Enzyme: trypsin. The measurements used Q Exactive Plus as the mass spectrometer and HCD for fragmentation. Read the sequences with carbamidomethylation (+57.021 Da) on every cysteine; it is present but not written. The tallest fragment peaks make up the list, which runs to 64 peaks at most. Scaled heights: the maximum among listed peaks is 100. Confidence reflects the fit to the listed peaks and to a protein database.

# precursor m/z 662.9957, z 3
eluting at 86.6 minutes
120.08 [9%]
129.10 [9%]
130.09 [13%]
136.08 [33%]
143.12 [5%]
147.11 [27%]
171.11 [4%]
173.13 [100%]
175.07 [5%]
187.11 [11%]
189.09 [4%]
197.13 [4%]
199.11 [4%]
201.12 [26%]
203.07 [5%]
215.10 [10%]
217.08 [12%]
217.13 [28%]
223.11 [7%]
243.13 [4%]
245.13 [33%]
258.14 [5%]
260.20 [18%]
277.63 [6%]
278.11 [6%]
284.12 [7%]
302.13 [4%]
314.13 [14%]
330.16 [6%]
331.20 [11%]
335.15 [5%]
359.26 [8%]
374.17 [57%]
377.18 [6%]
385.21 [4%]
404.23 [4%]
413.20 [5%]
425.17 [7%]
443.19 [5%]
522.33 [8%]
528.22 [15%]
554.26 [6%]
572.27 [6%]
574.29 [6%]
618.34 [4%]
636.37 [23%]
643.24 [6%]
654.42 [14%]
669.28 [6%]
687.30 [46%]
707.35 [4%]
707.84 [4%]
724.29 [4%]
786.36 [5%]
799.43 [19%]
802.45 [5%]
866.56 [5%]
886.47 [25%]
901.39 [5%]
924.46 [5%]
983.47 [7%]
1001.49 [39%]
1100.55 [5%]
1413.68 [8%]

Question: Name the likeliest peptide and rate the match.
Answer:
1) SLPFEPTDVDSYNYVIK | almost certain

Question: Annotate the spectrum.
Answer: immonium F (120.08), y1-H2O (129.10), y1-NH3 (130.09), immonium Y (136.08), y1 (147.11), internal PT-CO (171.11), a2 (173.13), internal DS-CO (175.07), internal DV-CO (187.11), internal TD-CO (189.09), internal PT (199.11), b2 (201.12), internal DS (203.07), internal DV (215.10), internal TD (217.08), internal PF-CO (217.13), internal PF (245.13), y2 (260.20), internal YN (278.11), internal VDS-H2O (284.12), internal VDS (302.13), internal PTD (314.13), y3 (359.26), internal PFE (374.17), internal NYV (377.18), internal PTDV (413.20), y4 (522.33), internal PFEPT (572.27), b5 (574.29), y5 (636.37), internal PFEPTD (687.30), y12^2 (707.35), y6 (799.43), y7 (886.47), y8-H2O (983.47), y8 (1001.49), y12 (1413.68)

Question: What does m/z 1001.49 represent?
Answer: The ion at m/z 1001.49 is y8, corresponding to the last 8 residues (DSYNYVIK), charge 1+.

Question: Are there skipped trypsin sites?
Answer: The peptide contains none.

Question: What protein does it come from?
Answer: PROP1-like PPR domain-containing protein (Mp_7g04570, A0AAF6BW47), residues 68 to 84 (shared; other genes: 1).

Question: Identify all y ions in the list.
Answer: y1, y2, y3, y4, y5, y6, y7, y8 and y12.